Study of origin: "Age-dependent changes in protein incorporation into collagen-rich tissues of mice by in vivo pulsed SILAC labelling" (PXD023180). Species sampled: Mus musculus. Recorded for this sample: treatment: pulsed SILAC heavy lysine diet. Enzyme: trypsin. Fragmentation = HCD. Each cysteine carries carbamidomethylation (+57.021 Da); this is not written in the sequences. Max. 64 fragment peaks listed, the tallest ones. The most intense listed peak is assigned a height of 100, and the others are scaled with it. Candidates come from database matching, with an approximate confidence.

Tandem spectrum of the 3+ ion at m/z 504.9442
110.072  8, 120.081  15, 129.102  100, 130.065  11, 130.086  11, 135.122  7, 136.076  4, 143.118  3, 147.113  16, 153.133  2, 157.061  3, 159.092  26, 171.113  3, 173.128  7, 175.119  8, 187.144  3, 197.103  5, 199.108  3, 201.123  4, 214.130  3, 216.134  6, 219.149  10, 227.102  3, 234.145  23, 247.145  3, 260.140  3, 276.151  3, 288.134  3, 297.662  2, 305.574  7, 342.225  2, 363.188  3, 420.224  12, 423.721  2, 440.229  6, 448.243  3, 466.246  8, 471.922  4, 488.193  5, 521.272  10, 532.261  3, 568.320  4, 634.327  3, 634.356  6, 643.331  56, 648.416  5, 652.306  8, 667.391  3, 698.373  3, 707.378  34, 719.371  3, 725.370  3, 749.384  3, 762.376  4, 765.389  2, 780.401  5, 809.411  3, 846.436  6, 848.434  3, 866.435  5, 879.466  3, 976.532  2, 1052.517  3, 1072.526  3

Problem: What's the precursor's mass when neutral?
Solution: The value is 1511.811 Da, the product of (m/z − 1.00728) and 3.

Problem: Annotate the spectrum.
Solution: y(1) +K at 147.113; y(2) +S at 234.145; y(3) +W at 420.224; y(4) +T at 521.272; y(5) +I at 634.356; y(6) +D at 749.384; y(7) +P at 846.436; y(7)++ at 423.721; y(9) +PE at 1072.526; y(11)++ +GR at 643.331; y(12)++ +K at 707.378; y(12)+++ at 471.922; b(6) at 667.391; b(8) +PD at 879.466; y(1)-H2O at 129.102; y(1)-NH3 at 130.086; y(2)-H2O at 216.134; y(11)-H2O++ at 634.327; y(12)-H2O++ at 698.373; PE-CO internal at 199.108; GR internal at 214.130; PE internal at 227.102; TW-CO internal at 260.140; TW internal at 288.134; KGR internal at 342.225; GRPE internal at 440.229; Imm-W at 159.092

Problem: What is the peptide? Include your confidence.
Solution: VKGRPEPDITWSK, probability 0.99